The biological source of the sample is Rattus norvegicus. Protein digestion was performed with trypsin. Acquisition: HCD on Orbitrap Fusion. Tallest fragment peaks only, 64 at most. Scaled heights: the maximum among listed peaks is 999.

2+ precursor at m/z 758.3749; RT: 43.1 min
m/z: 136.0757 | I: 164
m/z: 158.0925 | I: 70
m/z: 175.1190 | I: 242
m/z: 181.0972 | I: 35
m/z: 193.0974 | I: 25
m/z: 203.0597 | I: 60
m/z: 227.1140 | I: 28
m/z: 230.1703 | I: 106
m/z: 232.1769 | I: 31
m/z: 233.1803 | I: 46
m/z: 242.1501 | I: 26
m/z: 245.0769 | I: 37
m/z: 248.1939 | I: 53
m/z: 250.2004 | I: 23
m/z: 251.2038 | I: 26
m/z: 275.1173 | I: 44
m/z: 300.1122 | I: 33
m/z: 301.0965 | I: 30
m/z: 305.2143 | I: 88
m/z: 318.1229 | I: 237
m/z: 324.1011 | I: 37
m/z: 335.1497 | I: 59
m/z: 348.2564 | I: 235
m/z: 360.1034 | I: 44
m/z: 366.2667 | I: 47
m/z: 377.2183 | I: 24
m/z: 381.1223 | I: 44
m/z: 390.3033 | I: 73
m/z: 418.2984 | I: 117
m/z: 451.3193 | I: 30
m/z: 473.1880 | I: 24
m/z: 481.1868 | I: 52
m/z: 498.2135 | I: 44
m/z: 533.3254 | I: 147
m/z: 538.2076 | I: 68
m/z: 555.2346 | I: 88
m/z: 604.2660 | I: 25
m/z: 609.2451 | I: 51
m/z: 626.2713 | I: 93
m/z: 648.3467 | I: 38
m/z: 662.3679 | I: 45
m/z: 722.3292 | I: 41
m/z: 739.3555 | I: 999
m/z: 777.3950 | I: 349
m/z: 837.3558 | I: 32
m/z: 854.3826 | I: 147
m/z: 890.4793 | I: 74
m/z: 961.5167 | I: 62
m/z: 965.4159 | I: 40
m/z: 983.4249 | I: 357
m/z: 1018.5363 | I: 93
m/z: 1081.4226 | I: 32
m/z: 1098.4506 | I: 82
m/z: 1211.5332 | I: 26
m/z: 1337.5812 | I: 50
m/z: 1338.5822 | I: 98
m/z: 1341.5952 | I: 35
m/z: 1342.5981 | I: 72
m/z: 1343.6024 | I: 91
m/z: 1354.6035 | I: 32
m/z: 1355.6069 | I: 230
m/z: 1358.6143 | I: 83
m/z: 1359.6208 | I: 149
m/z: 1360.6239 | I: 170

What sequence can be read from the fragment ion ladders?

The precursor m/z of 758.3749 at charge 2+ translates to a neutral mass of 1514.735 Da.

y series, C-terminal end first, starting from the mass of water plus a proton (19.018):
y1 175.1190: +156.1012 = R
y2 335.1497: +160.0307 = C(+57.02)
y3 498.2135: +163.0638 = Y
y4 555.2346: +57.0211 = G
y5 626.2713: +71.0367 = A
y6 739.3555: +113.0842 = L/I
y7 854.3826: +115.0271 = D
y8 983.4249: +129.0423 = E
y9 1098.4506: +115.0257 = D
From the last y ion to the intact peptide (MH+): 417.29 = L/I with the terminal +304.21

The b series is read from the N-terminus and starts from a proton (1.007):
b1 418.2984: +417.2911 = L/I with the terminal +304.21
b2 533.3254: +115.0270 = D
b3 662.3679: +129.0425 = E
b4 777.3950: +115.0271 = D
b5 890.4793: +113.0843 = L/I
b6 961.5167: +71.0374 = A
b7 1018.5363: +57.0196 = G
Whole peptide (MH+, less water) minus the last b ion: 479.20 = a stretch that the mass alone does not identify

The peptide in the match is [TMTpro]-LDEDLAGYC[Carbamidomethyl]R, at 1514.736 Da by calculation. The masses do not tell L from I, so that choice is not read from the ladders.

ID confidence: firm, 99%
Peak assignments: {"Y immonium": 136.0757, "y1-17": 158.0925, "y1": 175.1190, "LAG internal": 242.1501, "DE internal": 245.0769, "tag ion": 305.2143, "y2-17": 318.1229, "YC[Carbamidomethyl] internal": 324.1011, "y2": 335.1497, "DED internal": 360.1034, "GYC[Carbamidomethyl] internal": 381.1223, "a1": 390.3033, "b1": 418.2984, "DEDL internal": 473.1880, "y3-17": 481.1868, "y3": 498.2135, "b2": 533.3254, "y4-17": 538.2076, "y4": 555.2346, "y5-17": 609.2451, "y5": 626.2713, "b3": 662.3679, "y6-17": 722.3292, "y6": 739.3555, "b4": 777.3950, "y7-17": 837.3558, "y7": 854.3826, "b5": 890.4793, "b6": 961.5167, "y8-18": 965.4159, "y8": 983.4249, "b7": 1018.5363, "y9-17": 1081.4226, "y9": 1098.4506}